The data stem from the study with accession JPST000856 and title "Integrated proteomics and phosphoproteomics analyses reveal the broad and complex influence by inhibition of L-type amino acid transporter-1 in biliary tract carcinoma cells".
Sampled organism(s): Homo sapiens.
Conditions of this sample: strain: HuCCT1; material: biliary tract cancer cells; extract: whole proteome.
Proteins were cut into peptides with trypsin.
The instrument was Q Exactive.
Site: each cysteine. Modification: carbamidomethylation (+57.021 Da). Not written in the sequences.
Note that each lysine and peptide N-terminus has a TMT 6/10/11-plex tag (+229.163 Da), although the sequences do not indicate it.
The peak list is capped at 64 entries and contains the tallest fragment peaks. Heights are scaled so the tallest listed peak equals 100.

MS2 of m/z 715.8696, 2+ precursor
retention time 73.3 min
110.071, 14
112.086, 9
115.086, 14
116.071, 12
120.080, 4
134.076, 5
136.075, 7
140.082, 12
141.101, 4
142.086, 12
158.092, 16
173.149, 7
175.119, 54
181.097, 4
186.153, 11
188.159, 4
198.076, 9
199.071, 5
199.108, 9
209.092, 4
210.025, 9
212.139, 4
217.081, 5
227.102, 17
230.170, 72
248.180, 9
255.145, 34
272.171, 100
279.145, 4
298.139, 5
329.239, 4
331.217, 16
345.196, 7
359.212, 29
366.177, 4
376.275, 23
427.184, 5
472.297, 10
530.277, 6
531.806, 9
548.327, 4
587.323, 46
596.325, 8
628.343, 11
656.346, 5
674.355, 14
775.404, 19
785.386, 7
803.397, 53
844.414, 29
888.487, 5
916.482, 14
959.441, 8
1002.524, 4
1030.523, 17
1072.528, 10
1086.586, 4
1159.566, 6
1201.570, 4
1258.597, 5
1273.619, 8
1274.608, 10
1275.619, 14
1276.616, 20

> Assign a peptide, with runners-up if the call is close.
1. ELDSQ[Deamidated]LNEPR (firm)

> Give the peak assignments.
Imm-R-NH3 112.086
y1-NH3 158.092
y1 175.119
internal SQ[Deamidated]-H2O 199.071
internal EP-CO 199.108
internal EP-H2O 209.092
internal SQ[Deamidated] 217.081
internal EP 227.102
cleaved tag 230.170
y2-NH3 255.145
y2 272.171
a1 331.217
b1 359.212
b2 472.297
b3 587.323
y5 628.343
b4-H2O 656.346
b4 674.355
a5 775.404
b5-H2O 785.386
b5 803.397
y7 844.414
a6 888.487
b6 916.482
y8 959.441
a7 1002.524
b7 1030.523
y9 1072.528
b8 1159.566

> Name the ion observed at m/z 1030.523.
The identity of the m/z 1030.523 peak is b7: the first 7 residues (ELDSQLN), charge 1+.

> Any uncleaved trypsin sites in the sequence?
No.

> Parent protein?
Nuclear pore complex protein Nup98-Nup96 (NUP98, P52948), residues 1285 to 1294.

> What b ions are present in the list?
b1, b2, b3, b4, b5, b6, b7 and b8.